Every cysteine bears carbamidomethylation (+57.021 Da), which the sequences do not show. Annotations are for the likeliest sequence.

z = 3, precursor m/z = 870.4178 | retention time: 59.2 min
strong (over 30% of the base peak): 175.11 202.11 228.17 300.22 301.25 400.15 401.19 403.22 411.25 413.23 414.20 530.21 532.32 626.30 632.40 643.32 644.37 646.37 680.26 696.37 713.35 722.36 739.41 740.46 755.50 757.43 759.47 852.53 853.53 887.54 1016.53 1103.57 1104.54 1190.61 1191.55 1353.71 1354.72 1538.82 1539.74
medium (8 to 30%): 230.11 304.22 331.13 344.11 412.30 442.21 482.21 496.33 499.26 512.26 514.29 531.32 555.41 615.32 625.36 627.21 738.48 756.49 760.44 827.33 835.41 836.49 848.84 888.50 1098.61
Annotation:
175.11	y1 +R
304.22	y2 +E
403.22	y3 +V
532.32	y4 +E
646.37	y5 +N
759.47	y6 +L
887.54	y7 +Q
1016.53	y8 +E
1103.57	y9 +S
1190.61	y10 +S
1353.71	y11 +Y
1538.82	y13 +GQ
202.11	b2 +SN
331.13	b3 +E
632.40	b6 +SVD
514.29	y4-H2O
401.19	b4-NH3
499.26	b5-H2O
615.32	b6-NH3
713.35	b7-H2O
760.44	y6+i
888.50	y7+i
1104.54	y9+i
1191.55	y10+i
1354.72	y11+i
1539.74	y13+i
Ranked matches:
- SNESVDVLNLGQYSSEQLNEVER (confidence 99%)
Modifications: none; Chemical formula: C108H173N31O44; Theoretical neutral mass: 2608.2253 Da; Explained intensity: 46%; Bonds covered: 15 of 22; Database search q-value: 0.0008; Stretches of unproven order: S1-N2, S4-D6, V7-L10, G11-Q12

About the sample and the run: Source organism: Trypanosoma brucei. Experimental condition: strain: procyclic form 29-13; material: mitochondrial extract; extract: streptavidin pulldown of biotinylated proteins; genotype: RESC6-TurboID, RESC14 RNAi. Digestion was done with trypsin. Acquired on Orbitrap Fusion Lumos with HCD. Expect fragment mass errors of up to 0.5 m/z.